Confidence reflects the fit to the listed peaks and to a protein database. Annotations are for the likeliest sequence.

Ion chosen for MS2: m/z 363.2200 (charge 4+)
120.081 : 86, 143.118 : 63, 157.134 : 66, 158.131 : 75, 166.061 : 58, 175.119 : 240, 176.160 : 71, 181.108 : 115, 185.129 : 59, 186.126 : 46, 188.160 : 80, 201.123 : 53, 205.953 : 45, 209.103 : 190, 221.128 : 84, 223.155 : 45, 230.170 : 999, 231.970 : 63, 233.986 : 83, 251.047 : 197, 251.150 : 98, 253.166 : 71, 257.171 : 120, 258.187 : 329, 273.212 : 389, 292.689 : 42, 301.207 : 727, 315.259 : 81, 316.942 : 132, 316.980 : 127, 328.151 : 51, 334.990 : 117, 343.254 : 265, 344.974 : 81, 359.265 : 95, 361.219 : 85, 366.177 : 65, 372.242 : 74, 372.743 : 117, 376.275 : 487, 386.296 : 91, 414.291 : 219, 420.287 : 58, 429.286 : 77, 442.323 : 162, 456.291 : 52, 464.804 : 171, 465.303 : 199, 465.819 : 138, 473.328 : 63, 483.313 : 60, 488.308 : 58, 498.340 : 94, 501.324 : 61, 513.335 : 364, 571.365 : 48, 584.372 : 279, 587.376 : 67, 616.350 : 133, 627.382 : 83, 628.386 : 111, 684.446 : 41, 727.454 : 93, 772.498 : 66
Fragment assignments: 376.275 is y1 +K(+229.16), 513.335 is y2 +H, 257.171 is y2(2+), 584.372 is y3 +A, 292.689 is y3(2+), 361.219 is y4(2+) +H, 301.207 is b1 +(+229.16)-A, 414.291 is b2 +L, 501.324 is b3 +S, 616.350 is b4 +D, 483.313 is b3-18, 273.212 is a1, 386.296 is a2, 473.328 is a3, 366.177 is internal DLH, 230.170 is tag ion
Top candidate: (+229.16)-ALSDLHAHK(+229.16) (0.99)
Elemental formula: C59[13C]8H110N16[15N]2O17; Theoretical neutral mass: 1448.8505 Da; Error: +0.2 ppm; Bond coverage: 8 of 8; Neutral mass: 1448.851 Da; Order taken from the database: none

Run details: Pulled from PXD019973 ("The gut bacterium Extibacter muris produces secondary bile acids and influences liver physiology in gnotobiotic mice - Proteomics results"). Origin (species): Mus musculus. Recorded for this sample: material: liver. Enzyme: trypsin. The mass spectrometer was Q Exactive HF.